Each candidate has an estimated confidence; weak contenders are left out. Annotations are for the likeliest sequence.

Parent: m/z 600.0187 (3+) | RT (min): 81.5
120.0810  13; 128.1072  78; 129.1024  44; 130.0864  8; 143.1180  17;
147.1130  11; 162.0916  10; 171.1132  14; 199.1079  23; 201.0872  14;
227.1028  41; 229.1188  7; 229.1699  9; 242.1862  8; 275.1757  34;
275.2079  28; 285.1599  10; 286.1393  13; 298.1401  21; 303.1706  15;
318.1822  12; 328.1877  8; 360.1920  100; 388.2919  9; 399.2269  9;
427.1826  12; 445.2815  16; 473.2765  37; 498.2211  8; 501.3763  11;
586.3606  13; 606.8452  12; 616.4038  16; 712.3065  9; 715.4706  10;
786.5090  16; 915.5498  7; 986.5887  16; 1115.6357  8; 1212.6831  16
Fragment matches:
y1 +K 147.1130
y2 +K 275.2079
y3 +I 388.2919
y4 +L 501.3763
y5 +D 616.4038
y6 +V 715.4706
y7 +A 786.5090
y8 +E 915.5498
y9 +A 986.5887
y10 +E 1115.6357
y11 +P 1212.6831
y11(2+) 606.8452
b2 +[Acetyl]-IF 303.1706
b3 +G 360.1920
b4 +I 473.2765
b5 +L 586.3606
y1-18 129.1024
y1-17 130.0864
b2-18 285.1599
a1 128.1072
a2 275.1757
a4 445.2815
GI-28 internal 143.1180
GI internal 171.1132
PE-28 internal 199.1079
EA internal 201.0872
PE internal 227.1028
DL internal 229.1188
IK internal 242.1862
AVD internal 286.1393
PEA internal 298.1401
FGI internal 318.1822
VDL internal 328.1877
AVDL internal 399.2269
PEAE internal 427.1826
PEAEA internal 498.2211
imm F 120.0810
Peptide call: [Acetyl]-IFGILPEAEAVDLIKK
Confidence: 0.90
Formula: C85H140N18O24
Calculated mass: 1797.0288 Da
Error: +3.0 ppm
Share of listed intensity explained: 96%
Organism: Treponema denticola
Residues whose order the peaks leave open: I1-F2

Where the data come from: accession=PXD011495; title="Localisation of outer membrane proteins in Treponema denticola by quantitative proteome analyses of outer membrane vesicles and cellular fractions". Species sampled: Treponema denticola ATCC 35405. Sample details: strain: ATCC 35405. Protein digestion was performed with trypsin. The spectra come from Q Exactive, and fragmentation was by HCD.